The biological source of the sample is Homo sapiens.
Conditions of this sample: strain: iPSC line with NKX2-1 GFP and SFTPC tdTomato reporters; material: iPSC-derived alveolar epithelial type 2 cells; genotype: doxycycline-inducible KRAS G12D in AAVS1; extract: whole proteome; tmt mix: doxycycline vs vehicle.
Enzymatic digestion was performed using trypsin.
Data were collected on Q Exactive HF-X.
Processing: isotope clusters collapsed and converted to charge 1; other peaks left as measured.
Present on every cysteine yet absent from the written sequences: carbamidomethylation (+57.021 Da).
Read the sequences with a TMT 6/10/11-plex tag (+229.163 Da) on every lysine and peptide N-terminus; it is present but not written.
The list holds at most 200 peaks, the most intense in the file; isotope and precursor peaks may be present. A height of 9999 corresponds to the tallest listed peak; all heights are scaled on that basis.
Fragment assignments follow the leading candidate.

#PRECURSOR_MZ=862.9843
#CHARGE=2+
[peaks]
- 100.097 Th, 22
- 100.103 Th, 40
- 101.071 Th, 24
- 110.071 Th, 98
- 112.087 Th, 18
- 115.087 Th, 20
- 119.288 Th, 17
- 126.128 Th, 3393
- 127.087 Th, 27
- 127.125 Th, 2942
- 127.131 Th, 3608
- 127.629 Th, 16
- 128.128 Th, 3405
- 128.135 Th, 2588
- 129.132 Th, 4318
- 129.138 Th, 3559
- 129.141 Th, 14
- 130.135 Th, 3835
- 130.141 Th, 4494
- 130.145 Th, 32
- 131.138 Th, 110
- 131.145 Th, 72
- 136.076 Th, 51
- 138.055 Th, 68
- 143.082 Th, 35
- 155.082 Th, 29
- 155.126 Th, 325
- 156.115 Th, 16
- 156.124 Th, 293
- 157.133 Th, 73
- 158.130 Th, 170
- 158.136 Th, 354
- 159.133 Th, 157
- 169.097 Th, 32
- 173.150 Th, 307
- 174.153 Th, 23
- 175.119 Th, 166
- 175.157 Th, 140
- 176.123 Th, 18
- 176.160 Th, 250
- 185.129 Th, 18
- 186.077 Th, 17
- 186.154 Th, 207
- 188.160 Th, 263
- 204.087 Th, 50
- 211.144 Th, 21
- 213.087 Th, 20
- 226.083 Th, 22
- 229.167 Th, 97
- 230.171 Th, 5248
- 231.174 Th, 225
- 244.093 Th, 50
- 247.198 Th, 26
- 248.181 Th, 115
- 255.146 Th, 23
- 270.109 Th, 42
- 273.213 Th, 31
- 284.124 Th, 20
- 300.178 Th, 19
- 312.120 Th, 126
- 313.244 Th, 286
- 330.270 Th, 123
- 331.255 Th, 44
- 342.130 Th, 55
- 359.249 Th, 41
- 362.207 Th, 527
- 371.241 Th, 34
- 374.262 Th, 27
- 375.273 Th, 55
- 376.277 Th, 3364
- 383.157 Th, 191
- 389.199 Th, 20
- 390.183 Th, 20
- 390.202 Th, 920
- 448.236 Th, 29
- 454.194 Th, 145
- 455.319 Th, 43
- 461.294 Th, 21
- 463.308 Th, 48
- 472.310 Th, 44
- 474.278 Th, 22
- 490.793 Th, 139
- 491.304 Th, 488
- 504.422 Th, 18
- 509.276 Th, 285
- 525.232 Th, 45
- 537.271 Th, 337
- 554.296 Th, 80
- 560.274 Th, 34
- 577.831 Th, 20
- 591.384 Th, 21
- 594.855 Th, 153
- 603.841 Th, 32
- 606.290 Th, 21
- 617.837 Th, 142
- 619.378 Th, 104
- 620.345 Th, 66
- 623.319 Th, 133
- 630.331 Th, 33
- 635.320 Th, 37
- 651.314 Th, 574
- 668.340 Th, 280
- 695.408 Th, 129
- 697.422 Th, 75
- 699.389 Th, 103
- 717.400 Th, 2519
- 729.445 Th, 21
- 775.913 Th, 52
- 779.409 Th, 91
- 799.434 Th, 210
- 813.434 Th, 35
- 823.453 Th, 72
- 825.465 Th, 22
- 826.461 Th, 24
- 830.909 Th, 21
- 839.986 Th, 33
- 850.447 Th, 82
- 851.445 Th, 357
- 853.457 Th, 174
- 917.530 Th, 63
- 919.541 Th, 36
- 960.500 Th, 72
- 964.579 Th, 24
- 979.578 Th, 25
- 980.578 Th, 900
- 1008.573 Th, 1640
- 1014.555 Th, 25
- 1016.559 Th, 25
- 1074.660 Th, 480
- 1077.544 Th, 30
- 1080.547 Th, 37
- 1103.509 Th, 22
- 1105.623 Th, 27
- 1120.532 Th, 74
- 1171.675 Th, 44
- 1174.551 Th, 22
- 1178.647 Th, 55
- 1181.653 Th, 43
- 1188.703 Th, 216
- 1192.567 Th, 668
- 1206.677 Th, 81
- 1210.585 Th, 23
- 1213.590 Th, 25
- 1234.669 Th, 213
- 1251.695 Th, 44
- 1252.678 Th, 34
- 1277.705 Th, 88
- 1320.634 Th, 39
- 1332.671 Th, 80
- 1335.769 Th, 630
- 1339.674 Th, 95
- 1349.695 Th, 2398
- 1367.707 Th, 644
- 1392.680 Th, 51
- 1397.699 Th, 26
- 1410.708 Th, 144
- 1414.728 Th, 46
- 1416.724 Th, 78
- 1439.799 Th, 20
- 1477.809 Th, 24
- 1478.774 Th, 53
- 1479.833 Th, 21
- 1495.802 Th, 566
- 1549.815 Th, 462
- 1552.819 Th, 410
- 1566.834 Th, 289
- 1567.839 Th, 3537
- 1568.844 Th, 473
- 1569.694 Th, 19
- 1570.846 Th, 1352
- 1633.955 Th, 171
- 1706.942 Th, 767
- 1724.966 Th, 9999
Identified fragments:
mz,ion
376.277,y(1) +K
491.304,y(2) +D
620.345,y(3) +E
717.400,y(4) +P
1074.660,y(5) +K
1188.703,y(6) +N
594.855,y(6)++
1335.769,y(7) +F
390.202,b(1) +C
537.271,b(2) +F
651.314,b(3) +N
1008.573,b(4) +K
1105.623,b(5) +P
1234.669,b(6) +E
617.837,b(6)++
1349.695,b(7) +D
359.249,y(1)-NH3
474.278,y(2)-NH3
699.389,y(4)-H2O
1171.675,y(6)-NH3
1332.671,b(7)-NH3
362.207,a(1)
509.276,a(2)
623.319,a(3)
980.578,a(4)
1206.677,a(6)
1724.966,p
342.130,int PED
619.378,int FNK
230.171,cleaved tag
126.128,tag reporter
127.125,tag reporter
127.131,tag reporter
128.128,tag reporter
128.135,tag reporter
129.132,tag reporter
129.138,tag reporter
129.141,tag reporter
130.135,tag reporter
130.141,tag reporter
130.145,tag reporter
131.138,tag reporter
131.145,tag reporter
231.174,cleaved tag iso1
Call: CFNKPEDK, very high, 99%
Modifications: only the fixed ones
Molecular formula: C68[13C]12H128N15[15N]3O21S
Theoretical neutral mass: 1723.9536 Da
Precursor mass error: +0.3 ppm
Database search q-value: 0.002
Protein match: Ubiquitin-ribosomal protein eS31 fusion protein (RPS27A, P62979)
Organism: Homo sapiens
Termini: one end was not made by the enzyme
Order taken from the database: none